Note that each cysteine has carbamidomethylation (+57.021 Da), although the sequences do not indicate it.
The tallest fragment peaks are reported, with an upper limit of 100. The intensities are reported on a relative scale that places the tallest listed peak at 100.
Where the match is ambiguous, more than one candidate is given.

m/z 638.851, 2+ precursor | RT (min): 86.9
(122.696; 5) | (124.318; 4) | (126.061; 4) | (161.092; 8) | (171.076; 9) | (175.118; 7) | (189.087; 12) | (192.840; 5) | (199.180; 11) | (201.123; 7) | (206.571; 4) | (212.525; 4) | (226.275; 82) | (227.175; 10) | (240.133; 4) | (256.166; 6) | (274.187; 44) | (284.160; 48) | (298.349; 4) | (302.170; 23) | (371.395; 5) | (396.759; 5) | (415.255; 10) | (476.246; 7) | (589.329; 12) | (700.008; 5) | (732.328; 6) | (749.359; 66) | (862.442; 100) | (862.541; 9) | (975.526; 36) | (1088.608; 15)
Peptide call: TSLILCLSDVR [0.99]
Modified residues: only the fixed ones
Chemical formula: C54H97N15O18S
Theoretical neutral mass: 1275.6857 Da
Share of listed intensity explained: 75%
Bonds covered: 8 of 10
Protein: Kinesin motor domain-containing protein (CHLRE_13g588600v5, A0A2K3D0X3)
Residues: 329-339
Measured neutral mass: 1275.687 Da
Order not shown by the fragments: T1-S2, S8-D9
Peak annotations:
161.09	a2
171.08	b2-H2O
175.12	y1
189.09	b2
199.18	int(LI-CO)
201.12	int(SL)
227.18	int(LI)
274.19	y2
284.16	b3-H2O
302.17	b3
415.26	b4
476.25	y4
589.33	y5
732.33	y6-NH3
749.36	y6
862.44	y7
975.53	y8
1088.61	y9

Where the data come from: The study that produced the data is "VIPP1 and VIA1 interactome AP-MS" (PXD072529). The study covers Synechocystis sp. PCC 6803 and Chlamydomonas reinhardtii. Sample conditions: extract: co-immunoprecipitation eluate, in-gel trypsin digest. Protease for the digest: trypsin. Peptides were fragmented with HCD.